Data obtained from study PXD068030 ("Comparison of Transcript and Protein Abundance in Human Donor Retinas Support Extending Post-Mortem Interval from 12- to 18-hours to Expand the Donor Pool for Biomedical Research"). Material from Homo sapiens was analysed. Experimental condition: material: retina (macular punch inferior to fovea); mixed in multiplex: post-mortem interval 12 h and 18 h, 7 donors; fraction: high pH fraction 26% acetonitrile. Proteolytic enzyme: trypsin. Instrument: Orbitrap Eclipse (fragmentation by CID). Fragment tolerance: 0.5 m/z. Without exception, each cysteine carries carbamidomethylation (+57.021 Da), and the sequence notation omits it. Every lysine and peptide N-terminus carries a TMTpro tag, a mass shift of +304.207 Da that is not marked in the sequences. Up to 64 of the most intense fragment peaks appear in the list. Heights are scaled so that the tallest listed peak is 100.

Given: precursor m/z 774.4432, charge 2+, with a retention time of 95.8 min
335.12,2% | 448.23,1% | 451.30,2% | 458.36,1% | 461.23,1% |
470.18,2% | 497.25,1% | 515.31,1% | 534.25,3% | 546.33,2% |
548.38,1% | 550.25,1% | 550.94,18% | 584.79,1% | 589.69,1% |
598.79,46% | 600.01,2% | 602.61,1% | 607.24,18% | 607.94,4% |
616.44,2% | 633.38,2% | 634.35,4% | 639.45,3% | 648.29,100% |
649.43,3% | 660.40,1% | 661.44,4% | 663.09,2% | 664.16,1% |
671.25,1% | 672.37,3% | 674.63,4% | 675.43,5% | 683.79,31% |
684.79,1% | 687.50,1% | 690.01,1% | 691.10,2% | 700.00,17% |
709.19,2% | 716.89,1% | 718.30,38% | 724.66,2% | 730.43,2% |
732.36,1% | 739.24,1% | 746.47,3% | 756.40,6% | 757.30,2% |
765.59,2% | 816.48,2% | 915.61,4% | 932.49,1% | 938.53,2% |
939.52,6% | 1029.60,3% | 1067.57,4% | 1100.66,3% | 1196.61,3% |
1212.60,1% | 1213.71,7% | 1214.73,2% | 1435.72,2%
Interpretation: VLVAEVNALQGM
Posterior probability: 0.99
Other candidates: none
Modified residues: only the fixed ones
Calculated mass: 1546.8714 Da
Intensity explained: 6%
Cleavages seen: 4 of 11
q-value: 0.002
Measured neutral mass: 1546.872 Da
Termini: one end was not made by the enzyme
Matched peaks: {"y6": 633.38, "precursor-H2O++": 765.59, "b6": 915.61, "b7": 1029.60, "b8": 1100.66, "b9-NH3": 1196.61, "b9": 1213.71, "b9 13C": 1214.73}